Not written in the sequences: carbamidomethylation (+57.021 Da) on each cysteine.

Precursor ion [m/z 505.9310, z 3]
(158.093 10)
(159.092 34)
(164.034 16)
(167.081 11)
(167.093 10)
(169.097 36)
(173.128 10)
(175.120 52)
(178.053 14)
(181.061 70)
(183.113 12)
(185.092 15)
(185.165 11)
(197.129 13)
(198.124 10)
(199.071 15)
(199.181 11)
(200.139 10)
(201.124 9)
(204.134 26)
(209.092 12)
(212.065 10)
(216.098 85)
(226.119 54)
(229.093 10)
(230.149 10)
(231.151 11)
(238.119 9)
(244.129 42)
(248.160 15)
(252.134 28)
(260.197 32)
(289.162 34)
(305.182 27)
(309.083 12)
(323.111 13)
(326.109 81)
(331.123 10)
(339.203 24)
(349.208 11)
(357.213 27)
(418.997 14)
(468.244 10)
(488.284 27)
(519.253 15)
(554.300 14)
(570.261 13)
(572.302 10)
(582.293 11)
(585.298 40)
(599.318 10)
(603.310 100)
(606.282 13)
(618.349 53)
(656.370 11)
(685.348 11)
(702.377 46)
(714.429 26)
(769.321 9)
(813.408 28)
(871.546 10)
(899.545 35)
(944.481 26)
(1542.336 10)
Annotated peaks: [(199.07, "b2-NH3+"), (216.10, "b2+"), (260.20, "y2+"), (331.12, "b3+"), (357.21, "y3-NH3+"), (488.28, "y4+"), (554.30, "b5-H2O+"), (572.30, "b5+"), (585.30, "y5-H2O+"), (603.31, "y5+"), (685.35, "b12++"), (702.38, "y6+"), (813.41, "y7-NH3+"), (944.48, "y8+")]
Proposed peptide: SQDKLNQVS[+27.9949]NNIK
Probability: 90%
Molecular formula: C62H106N20O24
Calculated monoisotopic mass: 1514.7689 Da
Precursor mass error: +1.5 ppm
Share of listed intensity explained: 31%
Cleavages seen: 8 of 12
Protein: Very-long-chain 3-oxoacyl-CoA reductase (Hsd17b12, O70503)
Taxon: Mus musculus

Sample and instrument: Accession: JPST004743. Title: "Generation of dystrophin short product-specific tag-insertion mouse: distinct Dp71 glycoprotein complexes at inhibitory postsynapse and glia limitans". The sample was taken from Mus musculus. The enzyme used for digestion was trypsin. Instrument used: Q Exactive. Fragmentation used: HCD.